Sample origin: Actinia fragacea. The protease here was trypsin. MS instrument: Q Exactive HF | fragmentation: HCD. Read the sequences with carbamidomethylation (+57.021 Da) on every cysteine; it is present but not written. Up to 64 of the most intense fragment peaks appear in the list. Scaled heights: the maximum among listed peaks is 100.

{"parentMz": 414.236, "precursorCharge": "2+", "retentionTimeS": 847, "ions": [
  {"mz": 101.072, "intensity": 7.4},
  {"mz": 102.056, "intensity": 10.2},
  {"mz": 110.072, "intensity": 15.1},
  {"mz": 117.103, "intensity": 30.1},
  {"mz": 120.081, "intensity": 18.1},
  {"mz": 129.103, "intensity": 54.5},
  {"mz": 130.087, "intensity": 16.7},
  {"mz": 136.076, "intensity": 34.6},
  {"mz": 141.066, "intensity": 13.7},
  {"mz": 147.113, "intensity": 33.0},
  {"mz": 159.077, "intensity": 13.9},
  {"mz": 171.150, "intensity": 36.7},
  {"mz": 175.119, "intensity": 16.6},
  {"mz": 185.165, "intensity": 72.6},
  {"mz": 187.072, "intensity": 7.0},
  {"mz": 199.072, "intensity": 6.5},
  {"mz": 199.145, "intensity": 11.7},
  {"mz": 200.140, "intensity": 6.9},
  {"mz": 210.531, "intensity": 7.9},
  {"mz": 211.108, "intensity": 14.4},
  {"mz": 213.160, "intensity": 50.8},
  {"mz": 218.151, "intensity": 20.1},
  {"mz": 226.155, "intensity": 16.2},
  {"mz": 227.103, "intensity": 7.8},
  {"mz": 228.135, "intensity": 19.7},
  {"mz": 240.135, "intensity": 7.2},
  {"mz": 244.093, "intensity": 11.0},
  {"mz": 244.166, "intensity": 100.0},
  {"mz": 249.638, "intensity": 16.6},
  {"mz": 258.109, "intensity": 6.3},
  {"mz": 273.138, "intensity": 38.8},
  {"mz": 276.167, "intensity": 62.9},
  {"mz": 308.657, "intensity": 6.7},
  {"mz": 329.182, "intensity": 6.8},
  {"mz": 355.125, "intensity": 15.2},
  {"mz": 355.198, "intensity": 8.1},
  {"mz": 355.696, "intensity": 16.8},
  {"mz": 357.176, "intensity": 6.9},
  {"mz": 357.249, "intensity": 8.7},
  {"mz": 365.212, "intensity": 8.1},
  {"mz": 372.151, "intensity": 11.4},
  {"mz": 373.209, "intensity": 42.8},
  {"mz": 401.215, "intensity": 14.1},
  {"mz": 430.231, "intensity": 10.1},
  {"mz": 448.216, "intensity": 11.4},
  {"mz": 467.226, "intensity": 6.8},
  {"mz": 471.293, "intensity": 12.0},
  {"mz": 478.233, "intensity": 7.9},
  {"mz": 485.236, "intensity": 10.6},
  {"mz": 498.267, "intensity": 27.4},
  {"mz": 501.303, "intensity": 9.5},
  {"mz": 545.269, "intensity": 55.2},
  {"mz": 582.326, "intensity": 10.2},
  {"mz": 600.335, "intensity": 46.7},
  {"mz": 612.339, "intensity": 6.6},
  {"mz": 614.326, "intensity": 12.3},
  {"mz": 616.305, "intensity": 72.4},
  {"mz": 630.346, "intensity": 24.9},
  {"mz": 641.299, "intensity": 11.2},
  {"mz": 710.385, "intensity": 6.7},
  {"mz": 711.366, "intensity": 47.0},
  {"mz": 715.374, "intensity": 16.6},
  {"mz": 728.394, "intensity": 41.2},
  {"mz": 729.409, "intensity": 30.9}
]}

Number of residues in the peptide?
Number of residues: 7.

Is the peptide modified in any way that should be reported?
No reportable modification.

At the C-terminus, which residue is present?
K (lysine).

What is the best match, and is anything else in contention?
VQENLPK
Match probability: 99%

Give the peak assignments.
y2 = 244.166 | y1-18 = 129.103 | y6-17 = 711.366 | y5 = 600.335 | y6 = 728.394 | y1 = 147.113 | b2 = 228.135 | y6-18^2 = 355.696 | y1-17 = 130.087 | y2-18 = 226.155 | b2-17 = 211.108 | y4 = 471.293 | internal QEN = 372.151 | internal QENL = 485.236 | y5-18 = 582.326 | imm E = 102.056 | y3 = 357.249 | imm Q = 101.072 | b3 = 357.176 | a2 = 200.140 | a3 = 329.182 | y6-18 = 710.385

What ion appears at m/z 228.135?
What appears at m/z 228.135 is b2, namely the first 2 residues (VQ), charge 1+.